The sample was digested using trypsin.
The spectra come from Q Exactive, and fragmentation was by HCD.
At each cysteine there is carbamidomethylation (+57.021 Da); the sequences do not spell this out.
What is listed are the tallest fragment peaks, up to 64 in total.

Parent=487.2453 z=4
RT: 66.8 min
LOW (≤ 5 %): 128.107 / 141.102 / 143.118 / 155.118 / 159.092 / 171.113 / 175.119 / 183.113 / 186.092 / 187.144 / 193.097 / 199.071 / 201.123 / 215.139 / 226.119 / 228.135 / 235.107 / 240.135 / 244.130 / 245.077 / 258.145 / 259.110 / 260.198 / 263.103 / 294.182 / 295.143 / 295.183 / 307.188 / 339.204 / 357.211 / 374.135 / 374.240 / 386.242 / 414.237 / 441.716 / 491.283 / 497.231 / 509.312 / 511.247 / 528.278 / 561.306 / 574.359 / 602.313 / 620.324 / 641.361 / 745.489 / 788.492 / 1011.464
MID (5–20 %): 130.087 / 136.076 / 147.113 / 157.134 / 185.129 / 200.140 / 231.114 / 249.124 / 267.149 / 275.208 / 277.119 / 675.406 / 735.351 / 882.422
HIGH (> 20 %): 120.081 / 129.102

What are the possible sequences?
NIKDGIFFEFDESEKK
Match confidence: 99%

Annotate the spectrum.
imm(F): 120.081
y1-H2O: 129.102
y1-NH3: 130.087
internal-GI-CO: 143.118
y1: 147.113
internal-GI: 171.113
a2: 200.140
b2: 228.135
internal-FD-CO: 235.107
internal-EK-H2O: 240.135
internal-KD: 244.130
internal-DE: 245.077
internal-FE-CO: 249.124
internal-EK: 258.145
internal-FE-H2O: 259.110
internal-FD: 263.103
internal-FF-CO: 267.149
y2: 275.208
internal-FE: 277.119
internal-FF: 295.143
b3-NH3: 339.204
internal-IKD: 357.211
y3-H2O: 386.242
internal-IKDG: 414.237
y7²⁺: 441.716
y4: 491.283
y8-H2O²⁺: 497.231
b5-NH3: 511.247
b5: 528.278
y5-H2O: 602.313
y5: 620.324
b6: 641.361
y6: 735.351
y7: 882.422
y8: 1011.464

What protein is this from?
Uncharacterized protein (TDE_1255, Q73NA0), residues 154 to 169.